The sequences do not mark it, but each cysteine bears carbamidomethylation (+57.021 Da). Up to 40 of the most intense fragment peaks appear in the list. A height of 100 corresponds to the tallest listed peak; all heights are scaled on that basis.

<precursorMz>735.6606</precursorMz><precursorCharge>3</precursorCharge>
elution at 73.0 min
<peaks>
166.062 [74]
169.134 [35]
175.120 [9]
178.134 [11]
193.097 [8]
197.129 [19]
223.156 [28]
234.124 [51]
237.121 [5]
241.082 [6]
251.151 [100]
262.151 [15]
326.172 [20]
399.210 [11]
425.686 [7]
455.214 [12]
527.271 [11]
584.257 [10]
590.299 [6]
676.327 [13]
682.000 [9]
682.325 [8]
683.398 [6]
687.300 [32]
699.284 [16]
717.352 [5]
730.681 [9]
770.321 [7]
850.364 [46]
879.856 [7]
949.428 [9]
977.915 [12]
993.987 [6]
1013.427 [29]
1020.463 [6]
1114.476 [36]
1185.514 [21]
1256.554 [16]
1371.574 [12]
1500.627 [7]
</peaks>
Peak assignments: y1 (175.120); y2 (262.151); y3 (399.210); y4 (527.271); y5 (687.300); y6 (850.364); y6^2+ (425.686); y7 (1013.427); y8 (1114.476); y9 (1185.514); y10 (1256.554); y11 (1371.574); y12 (1500.627); y14^2+ (879.856); y16^2+ (977.915); b2 (251.151); b8 (949.428); b9 (1020.463); y9-18^2+ (584.257); a2 (223.156); internal-PV-28 (169.134); internal-PV (197.129); internal-PVE (326.172); internal-PVEE (455.214); internal-PVEEED (699.284)
What it could be:
- IHPVEEEDAATYYCQHSR, 99%
Monoisotopic mass: 2203.9593 Da
Matched intensity: 70%
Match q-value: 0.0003
Measured neutral mass: 2203.960 Da
Termini: one end was not made by the enzyme
Stretches of unproven order: I1-H2, P3-V4

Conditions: Enzymatic digestion was performed using trypsin. These are HCD spectra acquired on Q Exactive HF.